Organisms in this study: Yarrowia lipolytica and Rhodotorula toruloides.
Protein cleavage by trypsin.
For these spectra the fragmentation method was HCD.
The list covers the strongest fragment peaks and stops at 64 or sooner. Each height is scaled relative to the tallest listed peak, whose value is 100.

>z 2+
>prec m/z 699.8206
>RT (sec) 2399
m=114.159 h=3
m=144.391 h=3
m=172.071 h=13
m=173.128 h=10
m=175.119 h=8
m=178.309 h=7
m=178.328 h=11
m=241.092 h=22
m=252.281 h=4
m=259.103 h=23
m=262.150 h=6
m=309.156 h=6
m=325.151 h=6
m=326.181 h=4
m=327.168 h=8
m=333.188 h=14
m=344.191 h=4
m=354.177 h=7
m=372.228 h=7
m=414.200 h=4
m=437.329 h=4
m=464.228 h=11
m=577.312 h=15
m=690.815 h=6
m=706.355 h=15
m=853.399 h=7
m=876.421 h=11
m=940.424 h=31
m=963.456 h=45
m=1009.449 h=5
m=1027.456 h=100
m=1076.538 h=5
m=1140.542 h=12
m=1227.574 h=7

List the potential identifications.
GNSISSM(ox)ELMASR - 0.99

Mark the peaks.
172.071 → b2
175.119 → y1
241.092 → b3-H2O
259.103 → b3
262.150 → y2
333.188 → y3
354.177 → b4-H2O
464.228 → y4
577.312 → y5
690.815 → precursor-H2O++
706.355 → y6
853.399 → y7
876.421 → y8-CH4SO
940.424 → y8
963.456 → y9-CH4SO
1009.449 → y9-H2O
1027.456 → y9
1076.538 → y10-CH4SO
1140.542 → y10
1227.574 → y11

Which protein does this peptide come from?
Small nuclear ribonucleoprotein G (Rt10032_c01g0213, A0A511K889, Rhodotorula toruloides), residues 63 to 75 (not unique: other genes encoding it, 1).